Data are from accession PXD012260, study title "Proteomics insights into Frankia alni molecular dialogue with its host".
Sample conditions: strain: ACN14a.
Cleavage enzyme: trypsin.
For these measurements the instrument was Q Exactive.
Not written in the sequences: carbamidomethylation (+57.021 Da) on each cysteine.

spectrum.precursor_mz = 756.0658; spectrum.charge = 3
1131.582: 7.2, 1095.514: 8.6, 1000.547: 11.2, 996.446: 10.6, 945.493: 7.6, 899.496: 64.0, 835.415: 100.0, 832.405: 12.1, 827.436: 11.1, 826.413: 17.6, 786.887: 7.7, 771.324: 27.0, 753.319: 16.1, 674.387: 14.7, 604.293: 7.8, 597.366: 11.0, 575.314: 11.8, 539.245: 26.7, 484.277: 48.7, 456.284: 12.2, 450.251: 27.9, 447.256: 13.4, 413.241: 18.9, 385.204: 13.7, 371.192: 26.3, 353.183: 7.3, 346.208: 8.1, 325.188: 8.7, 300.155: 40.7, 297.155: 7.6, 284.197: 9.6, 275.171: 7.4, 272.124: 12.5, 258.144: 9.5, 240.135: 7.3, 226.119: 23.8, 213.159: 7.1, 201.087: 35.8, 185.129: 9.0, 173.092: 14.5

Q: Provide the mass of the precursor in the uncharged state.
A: That works out to 2265.176 Da: (m/z − 1.00728) × 3.

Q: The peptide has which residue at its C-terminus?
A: K, that is, lysine.

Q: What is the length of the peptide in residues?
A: It has 22 residues.

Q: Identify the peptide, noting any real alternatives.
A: AEVIAIPPGTADMTPQVQTAQK
ID confidence: 99%
Next best: none

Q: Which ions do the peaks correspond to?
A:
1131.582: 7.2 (y10), 1095.514: 8.6 (n/a), 1000.547: 11.2 (y9), 996.446: 10.6 (n/a), 945.493: 7.6 (n/a), 899.496: 64.0 (y8), 835.415: 100.0 (y16^2+), 832.405: 12.1 (n/a), 827.436: 11.1 (n/a), 826.413: 17.6 (y16-18^2+), 786.887: 7.7 (y15^2+), 771.324: 27.0 (n/a), 753.319: 16.1 (n/a), 674.387: 14.7 (y6), 604.293: 7.8 (n/a), 597.366: 11.0 (b6), 575.314: 11.8 (y5), 539.245: 26.7 (internal PPGTAD), 484.277: 48.7 (b5), 456.284: 12.2 (a5), 450.251: 27.9 (y8^2+), 447.256: 13.4 (y4), 413.241: 18.9 (b4), 385.204: 13.7 (n/a), 371.192: 26.3 (n/a), 353.183: 7.3 (internal PPGT), 346.208: 8.1 (y3), 325.188: 8.7 (internal PQV), 300.155: 40.7 (b3), 297.155: 7.6 (n/a), 284.197: 9.6 (internal VIA), 275.171: 7.4 (y2), 272.124: 12.5 (n/a), 258.144: 9.5 (y2-17), 240.135: 7.3 (n/a), 226.119: 23.8 (internal PQ), 213.159: 7.1 (internal VI), 201.087: 35.8 (b2), 185.129: 9.0 (internal IA), 173.092: 14.5 (a2)

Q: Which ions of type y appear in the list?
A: y2, y3, y4, y5, y6, y8, y9, y10, y15 and y16.

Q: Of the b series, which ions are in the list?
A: b2, b3, b4, b5 and b6.

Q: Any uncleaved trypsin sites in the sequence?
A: Zero.

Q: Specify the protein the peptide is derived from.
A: Branched-chain amino acid ABC transporter, amino acid-binding protein (FRAAL3527, Q0RJZ0), residues 244 to 265.